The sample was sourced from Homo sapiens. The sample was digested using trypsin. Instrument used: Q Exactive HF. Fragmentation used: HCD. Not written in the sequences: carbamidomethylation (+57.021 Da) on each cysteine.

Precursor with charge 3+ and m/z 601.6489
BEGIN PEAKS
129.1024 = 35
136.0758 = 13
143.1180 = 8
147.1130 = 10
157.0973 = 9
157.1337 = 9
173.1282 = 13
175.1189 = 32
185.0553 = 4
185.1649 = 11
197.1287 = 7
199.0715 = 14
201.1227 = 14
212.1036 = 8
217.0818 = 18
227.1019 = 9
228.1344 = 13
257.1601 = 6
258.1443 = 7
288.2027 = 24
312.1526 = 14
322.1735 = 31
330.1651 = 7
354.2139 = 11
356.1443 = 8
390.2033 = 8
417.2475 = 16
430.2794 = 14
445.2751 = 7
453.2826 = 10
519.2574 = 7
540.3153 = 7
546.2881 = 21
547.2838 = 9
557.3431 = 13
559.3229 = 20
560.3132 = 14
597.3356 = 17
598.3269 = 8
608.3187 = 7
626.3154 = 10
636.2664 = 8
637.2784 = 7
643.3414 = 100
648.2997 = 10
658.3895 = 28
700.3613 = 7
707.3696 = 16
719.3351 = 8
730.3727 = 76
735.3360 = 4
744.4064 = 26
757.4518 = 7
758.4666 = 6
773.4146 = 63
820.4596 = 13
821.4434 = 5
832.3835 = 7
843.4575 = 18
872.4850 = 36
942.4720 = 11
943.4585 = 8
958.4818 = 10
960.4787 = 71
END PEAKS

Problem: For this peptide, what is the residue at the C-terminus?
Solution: That is arginine (R).

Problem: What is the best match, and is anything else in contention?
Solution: KPNISGFTDISPEELR
How sure: confident, 99%

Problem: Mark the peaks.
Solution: y(5) (643.3414), y(6) (730.3727), b(9) (960.4787), y(1) (175.1189), y(5)++ (322.1735), b(7) (744.4064), y(2) (288.2027), y(4) (546.2881), int. TD (217.0818), y(7) (843.4575), b(6) (597.3356), y(3) (417.2475), int. IS (201.1227), int. TD-H2O (199.0715), int. TDI-H2O (312.1526), int. IS-CO (173.1282), int. NI (228.1344), b(9)-H2O (942.4720), b(4) (453.2826), y(8) (958.4818), y(5)-NH3 (626.3154), int. PE (227.1019), int. PEE (356.1443), int. PN (212.1036), b(9)-NH3 (943.4585), b(5) (540.3153), int. ISG (258.1443), int. TDI (330.1651)

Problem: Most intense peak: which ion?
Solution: m/z 643.3414 = y(5); the last 5 residues (PEELR), charge 1+.

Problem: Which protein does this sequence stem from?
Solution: Nucleoporin NUP42 (NUP42, O15504), residues 144 to 159.

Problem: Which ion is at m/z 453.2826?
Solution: That's b(4) at m/z 453.2826, in other words the first 4 residues (KPNI), charge 1+.

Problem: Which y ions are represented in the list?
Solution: y1, y2, y3, y4, y5, y6, y7 and y8.